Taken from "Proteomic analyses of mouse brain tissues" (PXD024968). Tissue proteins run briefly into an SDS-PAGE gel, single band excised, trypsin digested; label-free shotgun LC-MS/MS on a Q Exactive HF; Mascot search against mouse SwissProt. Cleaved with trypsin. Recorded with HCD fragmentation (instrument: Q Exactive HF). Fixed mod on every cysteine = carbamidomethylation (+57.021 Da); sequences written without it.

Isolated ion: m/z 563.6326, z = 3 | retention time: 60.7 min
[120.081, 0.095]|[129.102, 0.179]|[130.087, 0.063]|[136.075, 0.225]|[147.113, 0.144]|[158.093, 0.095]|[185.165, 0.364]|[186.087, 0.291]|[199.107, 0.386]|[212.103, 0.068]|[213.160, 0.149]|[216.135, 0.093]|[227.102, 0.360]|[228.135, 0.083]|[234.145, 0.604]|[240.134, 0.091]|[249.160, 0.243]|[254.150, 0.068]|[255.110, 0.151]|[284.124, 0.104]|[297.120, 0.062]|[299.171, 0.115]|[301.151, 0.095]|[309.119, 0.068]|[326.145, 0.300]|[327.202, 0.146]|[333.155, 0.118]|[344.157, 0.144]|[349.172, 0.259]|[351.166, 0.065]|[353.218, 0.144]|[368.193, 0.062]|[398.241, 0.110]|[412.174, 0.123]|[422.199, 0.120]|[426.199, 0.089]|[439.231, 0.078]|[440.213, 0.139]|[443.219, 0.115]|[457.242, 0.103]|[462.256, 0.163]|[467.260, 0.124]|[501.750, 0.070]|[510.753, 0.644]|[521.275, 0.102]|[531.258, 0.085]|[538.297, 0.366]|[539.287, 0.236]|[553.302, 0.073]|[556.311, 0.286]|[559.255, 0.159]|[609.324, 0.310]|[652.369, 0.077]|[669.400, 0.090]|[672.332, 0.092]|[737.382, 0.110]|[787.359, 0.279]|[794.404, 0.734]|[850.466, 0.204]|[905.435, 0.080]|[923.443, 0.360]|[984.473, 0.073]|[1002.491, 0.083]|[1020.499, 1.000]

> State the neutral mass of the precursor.
Neutral mass = 3 × (m/z − 1.00728) = 1687.876 Da.

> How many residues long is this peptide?
16 amino acid residues.

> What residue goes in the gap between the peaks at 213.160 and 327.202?
A residue mass of 114.043, that of asparagine (N), matches the observed gap of 114.042.

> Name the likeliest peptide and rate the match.
VLNASAIPEGQFIDSK
Conf.: firm, 99%

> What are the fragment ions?
imm. F = 120.081, y1-H2O = 129.102, y1-NH3 = 130.087, y1 = 147.113, NA-CO internal = 158.093, a2 = 185.165, NA internal = 186.087, PE-CO internal = 199.107, b2 = 213.160, y2-H2O = 216.135, PE internal = 227.102, LN internal = 228.135, y2 = 234.145, PEG internal = 284.124, LNA internal = 299.171, b3 = 327.202, GQF internal = 333.155, NASA internal = 344.157, y3 = 349.172, b4 = 398.241, y4 = 462.256, b5-H2O = 467.260, y9-H2O++ = 501.750, y9++ = 510.753, b6-H2O = 538.297, b6-NH3 = 539.287, b6 = 556.311, PEGQF internal = 559.255, y5 = 609.324, b7-NH3 = 652.369, PEGQFI internal = 672.332, y6 = 737.382, y7 = 794.404, y8-H2O = 905.435, y8 = 923.443, y9-H2O = 1002.491, y9 = 1020.499

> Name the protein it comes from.
Myosin-3 (Myh3, P13541), residues 725 to 740 (not unique: other genes encoding it, 3).